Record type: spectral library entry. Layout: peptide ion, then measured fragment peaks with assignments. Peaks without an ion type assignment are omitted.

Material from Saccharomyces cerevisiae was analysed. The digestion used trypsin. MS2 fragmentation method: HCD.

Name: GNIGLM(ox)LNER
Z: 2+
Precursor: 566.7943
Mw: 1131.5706
productMz: [112.087, 155.046, 158.093, 172.072, 175.120, 268.132, 325.153, 342.181, 418.202, 531.288, 614.326, 678.321, 727.417, 784.434, 791.412, 848.431]
rel_int: [1262, 1274, 1375, 5847, 9999, 860, 1679, 663, 1034, 2781, 2596, 3536, 1565, 8353, 1532, 7172]
label: ["imm R-NH3", "b2-NH3+", "y1-NH3+", "b2+", "y1+", "b3-NH3+", "b4-NH3+", "b4+", "y3+", "y4+", "y5-CH4SO+", "y5+", "y6-CH4SO+", "y7-CH4SO+", "y6+", "y7+"]
Match probability: 98%

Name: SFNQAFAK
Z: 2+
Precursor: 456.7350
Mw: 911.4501
productMz: [101.071, 120.081, 129.103, 130.087, 147.113, 200.141, 207.114, 218.151, 235.109, 243.110, 314.147, 347.174, 365.221, 436.258, 547.294, 564.322, 661.334, 678.361]
rel_int: [671, 3393, 3823, 1409, 2053, 529, 9999, 1120, 799, 1413, 1467, 253, 1182, 980, 753, 678, 1129, 3498]
label: ["imm Q", "imm F", "y1-H2O+", "y1-NH3+", "y1+", "y2-H2O+", "a2+", "y2+", "b2+", "int. NQ", "int. NQA", "int. QAF", "y3+", "y4+", "y5-NH3+", "y5+", "y6-NH3+", "y6+"]
Match probability: 99%

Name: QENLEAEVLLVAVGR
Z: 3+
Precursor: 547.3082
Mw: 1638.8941
productMz: [102.055, 112.087, 143.118, 158.093, 171.114, 173.093, 175.119, 185.165, 199.181, 201.088, 213.160, 215.115, 227.176, 228.135, 232.142, 240.098, 258.110, 284.198, 314.182, 326.245, 331.210, 355.125, 357.181, 372.153, 385.221, 402.248, 467.226, 468.211, 484.291, 485.238, 501.316, 596.269, 597.257, 614.281, 614.399, 667.310, 668.295, 685.318, 727.485, 786.370, 796.349, 797.336, 814.361, 826.558, 885.432, 895.417, 896.406, 913.429, 1008.511, 1009.496]
rel_int: [1822, 213, 466, 517, 529, 203, 1393, 1188, 785, 693, 756, 914, 643, 369, 1089, 204, 395, 458, 554, 240, 2367, 843, 329, 491, 254, 7343, 252, 898, 235, 712, 9999, 482, 994, 1089, 8349, 278, 1066, 1096, 3454, 290, 1231, 1520, 3838, 658, 277, 758, 1368, 2047, 283, 333]
label: ["imm E", "imm R-NH3", "int. VA-CO", "y1-NH3+", "int. VA", "int. EA-CO", "y1+", "int. VL-CO", "int. LL-CO", "int. EA", "int. VL", "y2-NH3+", "int. LL", "int. NL", "y2+", "b2-H2O+", "b2+", "int. LVA", "y3-NH3+", "int. VLL", "y3+", "b3-NH3+", "int. ENL", "b3+", "y4-NH3+", "y4+", "b4-H2O+", "b4-NH3+", "y5-NH3+", "b4+", "y5+", "b5-H2O+", "b5-NH3+", "b5+", "y6+", "b6-H2O+", "b6-NH3+", "b6+", "y7+", "a7+", "b7-H2O+", "b7-NH3+", "b7+", "y8+", "a8+", "b8-H2O+", "b8-NH3+", "b8+", "b9-H2O+", "b9-NH3+"]
Match probability: 99%